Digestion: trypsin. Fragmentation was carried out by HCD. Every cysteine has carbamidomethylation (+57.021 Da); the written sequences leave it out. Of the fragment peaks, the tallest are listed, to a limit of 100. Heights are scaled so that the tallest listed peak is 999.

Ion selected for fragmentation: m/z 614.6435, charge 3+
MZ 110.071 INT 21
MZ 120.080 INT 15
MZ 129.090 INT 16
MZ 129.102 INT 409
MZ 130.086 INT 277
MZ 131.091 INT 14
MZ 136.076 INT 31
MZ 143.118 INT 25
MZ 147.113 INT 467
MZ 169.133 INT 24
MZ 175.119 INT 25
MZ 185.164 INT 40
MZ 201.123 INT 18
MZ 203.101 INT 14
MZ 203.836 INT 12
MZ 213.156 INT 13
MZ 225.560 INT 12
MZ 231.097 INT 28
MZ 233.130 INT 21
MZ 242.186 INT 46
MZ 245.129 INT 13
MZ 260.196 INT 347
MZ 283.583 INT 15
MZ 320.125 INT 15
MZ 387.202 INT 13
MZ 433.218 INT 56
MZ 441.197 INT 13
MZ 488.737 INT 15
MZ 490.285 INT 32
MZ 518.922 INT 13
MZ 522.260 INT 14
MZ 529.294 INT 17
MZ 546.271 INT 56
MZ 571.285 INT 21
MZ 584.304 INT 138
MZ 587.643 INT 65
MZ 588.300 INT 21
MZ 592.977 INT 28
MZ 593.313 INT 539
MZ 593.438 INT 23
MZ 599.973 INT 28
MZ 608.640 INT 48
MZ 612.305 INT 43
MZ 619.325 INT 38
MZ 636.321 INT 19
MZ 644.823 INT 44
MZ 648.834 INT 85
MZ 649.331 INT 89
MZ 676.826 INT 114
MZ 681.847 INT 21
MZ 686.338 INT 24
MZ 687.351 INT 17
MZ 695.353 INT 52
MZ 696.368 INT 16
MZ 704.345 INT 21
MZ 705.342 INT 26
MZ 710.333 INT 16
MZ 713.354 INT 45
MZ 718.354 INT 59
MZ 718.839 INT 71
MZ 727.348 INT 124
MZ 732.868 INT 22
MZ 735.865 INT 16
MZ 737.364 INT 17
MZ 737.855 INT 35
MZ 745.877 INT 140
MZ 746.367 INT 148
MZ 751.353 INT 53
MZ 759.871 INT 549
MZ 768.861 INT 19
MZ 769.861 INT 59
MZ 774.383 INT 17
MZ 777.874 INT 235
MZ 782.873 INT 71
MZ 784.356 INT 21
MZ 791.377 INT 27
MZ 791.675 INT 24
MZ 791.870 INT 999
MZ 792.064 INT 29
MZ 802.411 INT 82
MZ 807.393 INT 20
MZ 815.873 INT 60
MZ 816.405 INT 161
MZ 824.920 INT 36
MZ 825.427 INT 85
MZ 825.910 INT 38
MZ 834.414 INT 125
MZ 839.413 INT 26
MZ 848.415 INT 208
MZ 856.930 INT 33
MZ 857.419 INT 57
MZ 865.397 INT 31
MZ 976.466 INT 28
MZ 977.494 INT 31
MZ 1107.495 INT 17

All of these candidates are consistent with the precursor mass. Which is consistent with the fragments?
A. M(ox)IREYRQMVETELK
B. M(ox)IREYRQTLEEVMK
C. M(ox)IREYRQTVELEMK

A (M(ox)IREYRQMVETELK). Matches among the b and y ions: 14 for A, 7 for B and 8 for C.

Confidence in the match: firm, 99%
Ion assignments: {"791.87": "b12^2", "593.31": "precursor-CH4SO^3", "147.11": "y1", "129.10": "y1-H2O", "260.20": "y2", "130.09": "y1-NH3", "848.42": "b13^2", "727.35": "b11^2", "676.83": "b10^2", "649.33": "y10^2+i", "648.83": "y10^2", "718.84": "b11-NH3^2", "546.27": "b4", "433.22": "b6^2", "608.64": "precursor-H2O^3", "242.19": "y2-H2O", "713.35": "y11^2", "612.31": "b9^2", "619.33": "y5", "490.29": "y4", "136.08": "immonium Y", "977.49": "y8", "976.47": "b7-NH3", "231.10": "int(ET)", "839.41": "b13-H2O^2", "704.35": "y11-H2O^2", "233.13": "a2", "1107.50": "b8-NH3", "488.74": "b7-NH3^2", "131.09": "y1-NH3+i", "203.10": "int(ET-CO)"}